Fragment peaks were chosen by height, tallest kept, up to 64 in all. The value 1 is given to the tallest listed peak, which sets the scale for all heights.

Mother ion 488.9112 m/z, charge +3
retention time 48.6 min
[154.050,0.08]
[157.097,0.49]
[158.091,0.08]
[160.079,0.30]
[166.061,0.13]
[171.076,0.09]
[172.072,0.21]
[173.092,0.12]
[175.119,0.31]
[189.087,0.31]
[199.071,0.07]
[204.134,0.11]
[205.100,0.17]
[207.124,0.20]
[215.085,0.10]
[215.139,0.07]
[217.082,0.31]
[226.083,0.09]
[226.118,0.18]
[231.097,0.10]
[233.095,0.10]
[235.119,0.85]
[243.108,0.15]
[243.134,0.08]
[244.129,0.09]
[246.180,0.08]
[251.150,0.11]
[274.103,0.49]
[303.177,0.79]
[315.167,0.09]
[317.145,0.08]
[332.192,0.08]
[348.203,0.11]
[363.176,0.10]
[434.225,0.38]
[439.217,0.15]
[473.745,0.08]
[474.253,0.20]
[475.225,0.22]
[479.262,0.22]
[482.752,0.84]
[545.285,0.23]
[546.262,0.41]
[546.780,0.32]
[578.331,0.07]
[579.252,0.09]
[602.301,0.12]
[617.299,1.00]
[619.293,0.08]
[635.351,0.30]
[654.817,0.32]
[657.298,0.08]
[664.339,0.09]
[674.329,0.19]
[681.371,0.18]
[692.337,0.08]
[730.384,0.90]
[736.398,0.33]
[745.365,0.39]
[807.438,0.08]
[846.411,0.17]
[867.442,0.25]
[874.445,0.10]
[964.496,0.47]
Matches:
1) GVSEGAPHLAAGDGAR, probability 99%
Precursor mass error: +0.0 ppm | Matched intensity: 65% | Cleavages seen: 11 of 15 | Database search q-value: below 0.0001 | Organism: Ruegeria pomeroyi | Measured neutral mass: 1463.712 Da | Order not fixed by the main ion series: G1-V2, G5-A6, G12-D13, G14-A15
Fragment ions: {"175.119": "y1", "303.177": "y3", "475.225": "y5", "546.262": "y6", "617.299": "y7", "730.384": "y8", "867.442": "y9", "434.225": "y9^2+", "964.496": "y10", "482.752": "y10^2+", "546.780": "y12^2+", "654.817": "y14^2+", "157.097": "b2", "244.129": "b3", "158.091": "y1-17", "473.745": "y10-18^2+", "602.301": "y13-18^2+", "226.118": "b3-18", "189.087": "SE-28 internal", "199.071": "SE-18 internal", "207.124": "PH-28 internal", "217.082": "SE internal", "235.119": "PH internal", "251.150": "HL internal", "274.103": "SEG internal", "348.203": "PHL internal", "363.176": "GAPH internal"}
Apparently also in the isolation window: NGATGVFQGK (2+, m/z 489.75): b2 172.072, y2 204.134, b3 243.108, y3 332.192, y4 479.262, y5 578.331, y6 635.351, y7 736.398, y8 807.438

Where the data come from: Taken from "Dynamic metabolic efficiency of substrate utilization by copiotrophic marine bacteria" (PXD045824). Organisms in this study: Alteromonas macleodii and Ruegeria pomeroyi DSS-3. Sample details: strain: DSS-3; material: cells; medium: acetate. For digestion, trypsin was used. The peptides were measured on Orbitrap Fusion.